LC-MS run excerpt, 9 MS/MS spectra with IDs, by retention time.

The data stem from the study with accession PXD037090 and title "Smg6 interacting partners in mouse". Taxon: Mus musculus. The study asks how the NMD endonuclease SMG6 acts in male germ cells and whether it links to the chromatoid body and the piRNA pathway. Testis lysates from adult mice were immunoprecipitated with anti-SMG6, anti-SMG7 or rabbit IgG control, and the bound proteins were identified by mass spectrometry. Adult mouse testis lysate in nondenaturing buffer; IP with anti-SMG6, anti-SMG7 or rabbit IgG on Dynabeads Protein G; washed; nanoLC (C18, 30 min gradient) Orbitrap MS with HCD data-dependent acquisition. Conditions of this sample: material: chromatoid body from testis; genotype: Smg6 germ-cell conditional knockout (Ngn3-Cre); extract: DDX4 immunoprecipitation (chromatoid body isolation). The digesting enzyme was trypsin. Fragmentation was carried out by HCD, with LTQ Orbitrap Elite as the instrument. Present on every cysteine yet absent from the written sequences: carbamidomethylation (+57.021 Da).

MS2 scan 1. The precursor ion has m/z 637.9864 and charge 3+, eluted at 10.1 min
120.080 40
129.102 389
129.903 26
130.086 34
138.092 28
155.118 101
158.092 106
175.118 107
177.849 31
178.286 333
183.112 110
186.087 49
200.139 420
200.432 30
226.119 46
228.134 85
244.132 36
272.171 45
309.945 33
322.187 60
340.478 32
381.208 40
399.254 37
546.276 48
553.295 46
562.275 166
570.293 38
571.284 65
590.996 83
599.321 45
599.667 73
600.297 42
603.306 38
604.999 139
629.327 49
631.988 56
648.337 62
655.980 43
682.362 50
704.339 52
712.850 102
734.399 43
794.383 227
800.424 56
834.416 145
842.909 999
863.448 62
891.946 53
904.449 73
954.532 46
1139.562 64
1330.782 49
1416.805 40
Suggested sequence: NLPYERPGQQQSGQGPR (probable)
Modifications: none | Intensity explained: 48% | Bond coverage: 7 of 16 | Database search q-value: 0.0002 | Organism: Mus musculus | Observed mass: 1910.937 Da
Matched peaks:
842.909: y15^2
200.139: a2
794.383: y14^2
562.275: y15^3
175.118: y1
158.092: y1-NH3
712.850: y13^2
228.134: b2
1139.562: y11
648.337: y12^2
631.988: prec-H2O^3
704.339: y13-NH3^2
186.087: internal GQ
272.171: y2

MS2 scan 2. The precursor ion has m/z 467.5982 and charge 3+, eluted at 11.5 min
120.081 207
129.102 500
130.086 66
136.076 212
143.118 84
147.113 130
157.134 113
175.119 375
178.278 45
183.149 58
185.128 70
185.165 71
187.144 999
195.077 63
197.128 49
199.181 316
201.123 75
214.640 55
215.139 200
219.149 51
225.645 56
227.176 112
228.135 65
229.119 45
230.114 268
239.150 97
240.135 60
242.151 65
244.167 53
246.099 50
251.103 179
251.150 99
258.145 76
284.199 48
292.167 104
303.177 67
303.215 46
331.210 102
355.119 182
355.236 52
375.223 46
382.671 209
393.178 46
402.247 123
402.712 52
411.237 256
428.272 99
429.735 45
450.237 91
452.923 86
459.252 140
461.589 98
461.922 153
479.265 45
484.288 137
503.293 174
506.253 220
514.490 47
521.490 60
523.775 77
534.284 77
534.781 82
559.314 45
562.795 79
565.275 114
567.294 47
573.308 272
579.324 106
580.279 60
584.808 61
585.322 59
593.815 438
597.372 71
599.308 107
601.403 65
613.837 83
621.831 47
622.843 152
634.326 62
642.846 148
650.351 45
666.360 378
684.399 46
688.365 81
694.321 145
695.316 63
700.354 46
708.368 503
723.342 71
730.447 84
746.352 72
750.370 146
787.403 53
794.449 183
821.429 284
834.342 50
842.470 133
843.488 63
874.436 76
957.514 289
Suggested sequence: VRVELSTGMPRR (confident)
Modifications: none | Intensity explained: 18% | Bond coverage: 8 of 11 | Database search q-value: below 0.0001 | Organism: Mus musculus | Observed mass: 1399.773 Da
Matched peaks:
175.119: y1
573.308: y10^2
120.081: b2-NH3^2
461.922: prec-NH3^3
642.846: y11-NH3^2
459.252: y8^2
484.288: b4
842.470: b8
599.308: y5-NH3
428.272: y3
239.150: b2-NH3
613.837: b11^2
523.775: y9^2
597.372: b5
214.640: y3^2
402.712: y7^2
700.354: y6-NH3
684.399: b6
559.314: y4

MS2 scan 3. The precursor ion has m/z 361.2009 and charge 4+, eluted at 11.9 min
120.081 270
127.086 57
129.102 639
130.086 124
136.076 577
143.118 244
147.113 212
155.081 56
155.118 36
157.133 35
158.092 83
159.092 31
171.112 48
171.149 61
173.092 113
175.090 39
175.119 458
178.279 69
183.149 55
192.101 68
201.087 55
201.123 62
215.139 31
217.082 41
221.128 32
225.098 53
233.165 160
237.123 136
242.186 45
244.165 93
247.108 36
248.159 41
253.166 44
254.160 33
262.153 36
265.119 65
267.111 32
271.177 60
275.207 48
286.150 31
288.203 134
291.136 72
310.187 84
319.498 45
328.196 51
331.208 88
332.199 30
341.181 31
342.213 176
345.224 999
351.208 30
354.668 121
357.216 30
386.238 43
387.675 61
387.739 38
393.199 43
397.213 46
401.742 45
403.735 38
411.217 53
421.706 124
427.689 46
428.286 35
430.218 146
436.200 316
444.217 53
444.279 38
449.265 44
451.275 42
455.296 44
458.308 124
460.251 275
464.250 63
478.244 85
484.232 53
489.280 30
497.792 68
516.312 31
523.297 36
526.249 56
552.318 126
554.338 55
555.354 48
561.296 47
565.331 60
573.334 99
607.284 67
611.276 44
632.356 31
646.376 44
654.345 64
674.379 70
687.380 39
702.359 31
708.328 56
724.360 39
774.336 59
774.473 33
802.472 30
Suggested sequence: YTEHKDIPLGIR (confident)
Modifications: none | Intensity explained: 31% | Bond coverage: 7 of 11 | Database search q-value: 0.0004 | Organism: Mus musculus | Observed mass: 1440.774 Da
Matched peaks:
345.224: y3
136.076: imm(Y)
175.119: y1
237.123: a2
288.203: y2
458.308: y4
158.092: y1-NH3
265.119: b2
387.675: b6^2
271.177: y2-NH3
774.336: b6
484.232: b8-NH3^2
444.217: b7^2
328.196: y3-NH3
247.108: b2-H2O

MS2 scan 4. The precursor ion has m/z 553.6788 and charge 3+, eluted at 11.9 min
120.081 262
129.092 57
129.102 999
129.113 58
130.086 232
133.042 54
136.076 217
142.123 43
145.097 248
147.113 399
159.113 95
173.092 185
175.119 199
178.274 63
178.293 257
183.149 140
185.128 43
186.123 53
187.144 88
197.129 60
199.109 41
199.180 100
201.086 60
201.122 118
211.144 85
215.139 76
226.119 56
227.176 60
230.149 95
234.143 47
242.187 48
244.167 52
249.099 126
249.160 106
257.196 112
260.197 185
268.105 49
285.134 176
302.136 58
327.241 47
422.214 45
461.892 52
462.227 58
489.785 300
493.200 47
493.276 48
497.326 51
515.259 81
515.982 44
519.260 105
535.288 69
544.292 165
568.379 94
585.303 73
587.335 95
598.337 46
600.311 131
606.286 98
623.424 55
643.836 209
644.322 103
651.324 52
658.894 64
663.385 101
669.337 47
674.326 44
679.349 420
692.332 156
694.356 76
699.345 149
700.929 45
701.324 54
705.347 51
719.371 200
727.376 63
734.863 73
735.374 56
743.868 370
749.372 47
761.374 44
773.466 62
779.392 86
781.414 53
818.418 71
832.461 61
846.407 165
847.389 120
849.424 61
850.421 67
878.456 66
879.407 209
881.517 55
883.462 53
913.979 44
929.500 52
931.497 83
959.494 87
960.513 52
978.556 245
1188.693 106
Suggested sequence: ITKKPIPEEHLILK (confident)
Modifications: none | Intensity explained: 28% | Bond coverage: 12 of 13 | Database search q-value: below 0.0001 | Organism: Mus musculus | Observed mass: 1658.015 Da
Matched peaks:
129.102: y1-H2O
147.113: y1
489.785: y8^2
978.556: y8
130.086: y1-NH3
260.197: y2
1188.693: y10
587.335: b10^2
568.379: b5
187.144: y3^2
215.139: b2
658.894: y11^2
773.466: y13^2
197.129: b2-H2O
623.424: y5
881.517: y7
242.187: y2-H2O
515.982: y13^3

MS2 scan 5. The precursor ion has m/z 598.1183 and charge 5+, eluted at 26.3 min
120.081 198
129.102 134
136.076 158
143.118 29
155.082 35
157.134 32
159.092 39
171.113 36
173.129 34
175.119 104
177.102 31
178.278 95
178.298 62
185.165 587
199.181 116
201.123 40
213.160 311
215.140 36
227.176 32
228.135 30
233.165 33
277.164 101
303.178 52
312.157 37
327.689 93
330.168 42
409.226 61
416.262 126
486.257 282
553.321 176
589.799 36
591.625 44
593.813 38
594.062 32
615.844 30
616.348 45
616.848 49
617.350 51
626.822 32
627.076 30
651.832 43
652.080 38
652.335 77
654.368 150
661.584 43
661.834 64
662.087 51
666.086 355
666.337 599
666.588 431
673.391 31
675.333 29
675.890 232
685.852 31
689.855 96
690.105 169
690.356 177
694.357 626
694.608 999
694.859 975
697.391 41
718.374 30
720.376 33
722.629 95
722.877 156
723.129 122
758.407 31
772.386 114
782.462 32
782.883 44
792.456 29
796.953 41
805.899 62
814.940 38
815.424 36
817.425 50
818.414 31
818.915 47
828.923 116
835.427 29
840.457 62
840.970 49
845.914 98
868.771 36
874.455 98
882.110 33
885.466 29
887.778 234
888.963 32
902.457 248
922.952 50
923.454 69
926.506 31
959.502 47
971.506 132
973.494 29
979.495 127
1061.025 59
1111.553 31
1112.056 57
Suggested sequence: VLIGTMVDRAEAERDVLFPGYTHLQR (probable)
Modifications: none | Intensity explained: 26% | Bond coverage: 11 of 25 | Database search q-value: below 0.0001 | Organism: Mus musculus | Observed mass: 2985.555 Da
Matched peaks:
185.165: a2
213.160: b2
486.257: y8^2
887.778: y23^3
120.081: imm(F)
553.321: y4
136.076: imm(Y)
654.368: y5
971.506: y8
416.262: y3
828.923: b15^2
175.119: y1
277.164: y4^2
874.455: y7
327.689: y5^2
303.178: y2
868.771: y22^3

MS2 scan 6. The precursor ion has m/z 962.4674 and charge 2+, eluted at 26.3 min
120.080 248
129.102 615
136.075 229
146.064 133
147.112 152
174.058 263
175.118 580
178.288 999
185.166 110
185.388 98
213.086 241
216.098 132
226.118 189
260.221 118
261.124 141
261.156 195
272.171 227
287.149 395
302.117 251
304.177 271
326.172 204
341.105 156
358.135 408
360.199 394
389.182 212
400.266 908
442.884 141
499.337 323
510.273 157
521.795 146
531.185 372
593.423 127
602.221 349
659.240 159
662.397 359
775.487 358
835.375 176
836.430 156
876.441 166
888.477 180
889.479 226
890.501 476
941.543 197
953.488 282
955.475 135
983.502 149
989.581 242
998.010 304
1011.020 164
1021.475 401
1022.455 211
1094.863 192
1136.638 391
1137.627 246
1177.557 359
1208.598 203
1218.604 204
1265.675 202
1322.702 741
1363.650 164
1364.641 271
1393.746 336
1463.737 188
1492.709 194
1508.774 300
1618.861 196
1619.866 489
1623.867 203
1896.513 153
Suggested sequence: [Acetyl]-MQNDAGEFVDLYVPRK (confident)
Modifications: acetylation on the N-terminus | Intensity explained: 41% | Bond coverage: 14 of 15 | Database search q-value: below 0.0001 | Observed mass: 1922.920 Da
Matched peaks:
400.266: y3
1322.702: y11
129.102: y1-H2O
890.501: y7
358.135: internal QND
1136.638: y9
531.185: b4
662.397: y5
775.487: y6
602.221: b5
1393.746: y12
499.337: y4
1508.774: y13
174.058: b1
302.117: b2
120.080: imm(F)
989.581: y8
136.075: imm(Y)
1265.675: y10
659.240: b6
147.112: y1
146.064: a1

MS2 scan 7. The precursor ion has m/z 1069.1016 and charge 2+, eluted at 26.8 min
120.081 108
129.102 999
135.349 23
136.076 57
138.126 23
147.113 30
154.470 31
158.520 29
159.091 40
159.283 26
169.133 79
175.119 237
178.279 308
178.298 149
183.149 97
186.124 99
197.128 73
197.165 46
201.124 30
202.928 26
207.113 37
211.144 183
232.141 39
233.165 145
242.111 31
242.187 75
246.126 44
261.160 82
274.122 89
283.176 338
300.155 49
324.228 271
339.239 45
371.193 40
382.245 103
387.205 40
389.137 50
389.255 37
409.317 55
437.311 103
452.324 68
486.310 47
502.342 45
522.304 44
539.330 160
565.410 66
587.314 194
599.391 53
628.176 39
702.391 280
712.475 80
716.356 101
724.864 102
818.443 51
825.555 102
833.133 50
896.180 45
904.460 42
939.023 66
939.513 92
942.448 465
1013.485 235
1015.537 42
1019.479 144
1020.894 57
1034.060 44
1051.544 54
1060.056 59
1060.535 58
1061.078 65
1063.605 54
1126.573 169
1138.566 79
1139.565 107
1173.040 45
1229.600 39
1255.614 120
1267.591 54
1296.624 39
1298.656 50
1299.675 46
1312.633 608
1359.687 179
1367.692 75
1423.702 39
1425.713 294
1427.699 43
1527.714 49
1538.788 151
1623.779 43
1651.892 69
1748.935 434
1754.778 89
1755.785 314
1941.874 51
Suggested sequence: FLKPLLIGELAPEEPSLDR (confident)
Modifications: none | Intensity explained: 41% | Bond coverage: 13 of 18 | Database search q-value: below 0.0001 | Organism: Mus musculus | Observed mass: 2136.189 Da
Matched peaks:
1312.633: y12
942.448: y8
1748.935: y16
1425.713: y13
324.228: internal PLL
175.119: y1
1013.485: y9
587.314: y5
1126.573: y10
1538.788: y14
233.165: a2
1255.614: y11
120.081: imm(F)
437.311: internal PLLI
825.555: b7
716.356: y6
261.160: b2
712.475: b6
1651.892: y15
452.324: internal LKPL
939.023: y17^2
599.391: b5
300.155: internal IGE
486.310: b4
339.239: internal LKP
371.193: internal GELA
389.255: b3

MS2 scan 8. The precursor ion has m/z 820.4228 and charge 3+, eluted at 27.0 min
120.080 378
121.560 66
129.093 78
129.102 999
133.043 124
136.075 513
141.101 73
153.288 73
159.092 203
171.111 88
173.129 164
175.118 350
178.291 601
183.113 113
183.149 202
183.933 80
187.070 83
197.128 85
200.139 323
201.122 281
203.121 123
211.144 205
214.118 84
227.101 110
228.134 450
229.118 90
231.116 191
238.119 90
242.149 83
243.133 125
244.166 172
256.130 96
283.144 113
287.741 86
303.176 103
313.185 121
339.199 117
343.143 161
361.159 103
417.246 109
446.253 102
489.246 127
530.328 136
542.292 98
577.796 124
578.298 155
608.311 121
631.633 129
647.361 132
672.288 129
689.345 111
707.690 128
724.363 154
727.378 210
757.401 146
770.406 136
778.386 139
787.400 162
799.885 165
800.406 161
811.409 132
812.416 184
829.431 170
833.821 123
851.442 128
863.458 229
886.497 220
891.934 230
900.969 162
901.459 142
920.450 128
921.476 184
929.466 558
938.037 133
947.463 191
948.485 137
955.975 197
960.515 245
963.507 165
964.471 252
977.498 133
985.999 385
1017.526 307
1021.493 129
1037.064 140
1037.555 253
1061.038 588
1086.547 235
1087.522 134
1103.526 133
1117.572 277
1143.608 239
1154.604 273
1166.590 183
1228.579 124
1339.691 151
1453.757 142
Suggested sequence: KCTVIGGSGFLGQHMVEQLLER (confident)
Modifications: only the fixed ones | Intensity explained: 26% | Bond coverage: 11 of 21 | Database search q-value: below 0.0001 | Organism: Mus musculus | Observed mass: 2458.247 Da
Matched peaks:
929.466: y17^2
228.134: internal IGG
985.999: y18^2
120.080: imm(F)
175.118: y1
1017.526: y8
1154.604: y9
886.497: y7
900.969: y16^2
800.406: y13^2
578.298: y9^2 isotope
1339.691: y11
778.386: b15-H2O^2
530.328: y4
770.406: y6-NH3
977.498: y18-NH3^2
920.450: y17-H2O^2
489.246: b4
577.796: y9^2
133.043: imm(C(cam))
417.246: y3

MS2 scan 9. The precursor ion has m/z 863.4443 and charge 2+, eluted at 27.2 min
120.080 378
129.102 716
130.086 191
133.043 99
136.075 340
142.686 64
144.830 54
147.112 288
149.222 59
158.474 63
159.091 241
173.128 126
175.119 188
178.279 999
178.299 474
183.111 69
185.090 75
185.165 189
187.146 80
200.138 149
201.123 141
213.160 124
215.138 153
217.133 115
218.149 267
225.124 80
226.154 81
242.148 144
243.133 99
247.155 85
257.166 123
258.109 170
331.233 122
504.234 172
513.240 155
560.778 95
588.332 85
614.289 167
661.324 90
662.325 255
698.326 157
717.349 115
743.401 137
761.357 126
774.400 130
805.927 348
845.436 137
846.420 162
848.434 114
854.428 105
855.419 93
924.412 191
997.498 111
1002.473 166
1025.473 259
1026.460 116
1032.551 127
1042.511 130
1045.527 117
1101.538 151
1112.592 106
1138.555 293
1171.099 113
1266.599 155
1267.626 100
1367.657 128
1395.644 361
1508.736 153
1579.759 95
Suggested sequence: DLRNDFYTIQELAK (confident)
Modifications: none | Intensity explained: 55% | Bond coverage: 10 of 13 | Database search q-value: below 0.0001 | Organism: Mus musculus | Observed mass: 1724.874 Da
Matched peaks:
129.102: y1-H2O
120.080: imm(F)
1395.644: b11
805.927: y13^2
136.075: imm(Y)
1138.555: b9
147.112: y1
218.149: y2
1025.473: b8
662.325: y11-H2O^2
130.086: y1-NH3
924.412: b7
504.234: b8-H2O^2
258.109: internal QE
614.289: b5
698.326: b11^2
1266.599: b10
513.240: b8^2
215.138: internal TI
1508.736: b12
200.138: y2-H2O
242.148: internal IQ
201.123: a2
1367.657: a11
761.357: b6
331.233: y3
1112.592: y9
854.428: prec-H2O^2
243.133: internal EL
560.778: b9-H2O^2
1579.759: b13
588.332: y5
225.124: internal EL-H2O